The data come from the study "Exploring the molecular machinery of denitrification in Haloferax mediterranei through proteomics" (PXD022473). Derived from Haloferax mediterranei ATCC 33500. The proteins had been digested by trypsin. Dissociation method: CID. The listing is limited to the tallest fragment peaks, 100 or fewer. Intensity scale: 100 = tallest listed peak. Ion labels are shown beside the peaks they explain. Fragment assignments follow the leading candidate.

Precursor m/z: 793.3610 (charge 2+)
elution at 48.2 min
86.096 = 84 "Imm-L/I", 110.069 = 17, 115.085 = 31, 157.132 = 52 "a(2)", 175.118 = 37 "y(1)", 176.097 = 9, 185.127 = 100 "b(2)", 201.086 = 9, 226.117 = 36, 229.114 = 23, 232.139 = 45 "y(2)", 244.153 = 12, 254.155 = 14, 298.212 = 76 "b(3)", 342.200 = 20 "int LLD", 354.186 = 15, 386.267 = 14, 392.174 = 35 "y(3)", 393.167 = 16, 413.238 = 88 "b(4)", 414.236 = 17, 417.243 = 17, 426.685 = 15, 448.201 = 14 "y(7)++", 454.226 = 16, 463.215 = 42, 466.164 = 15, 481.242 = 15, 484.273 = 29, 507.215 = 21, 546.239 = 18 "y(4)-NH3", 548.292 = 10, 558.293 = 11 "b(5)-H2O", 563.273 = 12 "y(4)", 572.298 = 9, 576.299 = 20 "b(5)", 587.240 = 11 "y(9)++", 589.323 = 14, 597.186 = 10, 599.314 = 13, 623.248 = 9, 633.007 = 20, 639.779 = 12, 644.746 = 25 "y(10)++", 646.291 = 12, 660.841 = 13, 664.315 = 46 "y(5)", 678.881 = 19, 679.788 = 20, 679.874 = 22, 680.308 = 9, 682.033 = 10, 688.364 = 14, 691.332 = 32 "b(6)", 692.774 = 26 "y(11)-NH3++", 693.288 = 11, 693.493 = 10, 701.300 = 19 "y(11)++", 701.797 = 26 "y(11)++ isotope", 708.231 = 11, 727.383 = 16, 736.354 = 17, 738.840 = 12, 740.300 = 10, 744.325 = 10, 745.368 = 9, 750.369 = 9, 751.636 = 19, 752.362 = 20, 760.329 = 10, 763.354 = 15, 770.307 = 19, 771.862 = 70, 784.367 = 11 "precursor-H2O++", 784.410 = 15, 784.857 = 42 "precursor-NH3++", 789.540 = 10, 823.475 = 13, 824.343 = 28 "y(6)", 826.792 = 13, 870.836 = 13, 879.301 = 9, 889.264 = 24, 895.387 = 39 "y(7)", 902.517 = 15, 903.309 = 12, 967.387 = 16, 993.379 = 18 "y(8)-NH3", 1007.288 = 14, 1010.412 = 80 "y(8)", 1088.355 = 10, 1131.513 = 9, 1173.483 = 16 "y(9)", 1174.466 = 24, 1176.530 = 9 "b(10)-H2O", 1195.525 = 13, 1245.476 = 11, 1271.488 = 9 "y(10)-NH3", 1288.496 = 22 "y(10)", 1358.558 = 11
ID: ALLDYDAC(cam)TK(carb)C(cam)GR
Assignment confidence: 0.85
Other possibilities: none found
Elemental formula: C64H104N20O23S2
Source protein: 4Fe-4S dicluster domain-containing protein (hdrD, I3R150)
Taxon: Haloferax mediterranei